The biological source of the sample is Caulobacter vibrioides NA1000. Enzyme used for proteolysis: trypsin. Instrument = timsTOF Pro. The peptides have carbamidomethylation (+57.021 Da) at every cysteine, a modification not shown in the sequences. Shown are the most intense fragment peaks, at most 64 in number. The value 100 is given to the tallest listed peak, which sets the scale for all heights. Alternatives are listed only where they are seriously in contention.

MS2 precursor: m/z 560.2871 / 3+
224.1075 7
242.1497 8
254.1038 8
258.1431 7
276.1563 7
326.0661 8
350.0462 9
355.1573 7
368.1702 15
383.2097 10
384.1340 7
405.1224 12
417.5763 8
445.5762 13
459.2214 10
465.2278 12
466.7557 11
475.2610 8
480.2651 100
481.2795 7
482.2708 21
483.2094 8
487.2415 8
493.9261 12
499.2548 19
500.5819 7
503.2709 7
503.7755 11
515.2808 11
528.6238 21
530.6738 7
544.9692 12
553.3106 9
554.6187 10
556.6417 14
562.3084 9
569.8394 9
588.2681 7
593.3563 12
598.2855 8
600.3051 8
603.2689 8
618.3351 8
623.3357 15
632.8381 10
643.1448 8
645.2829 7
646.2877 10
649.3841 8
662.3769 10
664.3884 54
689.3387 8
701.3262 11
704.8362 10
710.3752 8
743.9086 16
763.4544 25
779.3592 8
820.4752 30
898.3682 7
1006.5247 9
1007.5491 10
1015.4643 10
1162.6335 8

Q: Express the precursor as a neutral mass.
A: Result 1677.839 Da; calc: (m/z − 1.00728) × 3.

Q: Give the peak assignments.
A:
| m/z | ion |
|---|---|
| 383.2097 | y3 +HAR |
| 480.2651 | y4 +P |
| 593.3563 | y5 +I |
| 664.3884 | y6 +A |
| 763.4544 | y7 +V |
| 820.4752 | y8 +G |
| 475.2610 | y9 2+ +E |
| 1006.5247 | y10 +G |
| 503.7755 | y10 2+ |
| 553.3106 | y11 2+ +V |
| 1162.6335 | y12 +G |
| 1015.4643 | b12 |
| 466.7557 | y9-NH3 2+ |
| 623.3357 | y13-H2O 2+ |
| 554.6187 | precursor-NH3 3+ |
| 258.1431 | internal TGV |

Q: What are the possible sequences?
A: EAAGSTGVGEGVAIPHAR
Confidence: 99%

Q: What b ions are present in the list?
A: b12.

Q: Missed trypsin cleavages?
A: None present.

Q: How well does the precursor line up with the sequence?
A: Computed m/z 560.2884, giving -2.4 ppm error.

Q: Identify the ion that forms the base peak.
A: The peak at m/z 480.2651 is y4: the last 4 residues (PHAR), charge 1+.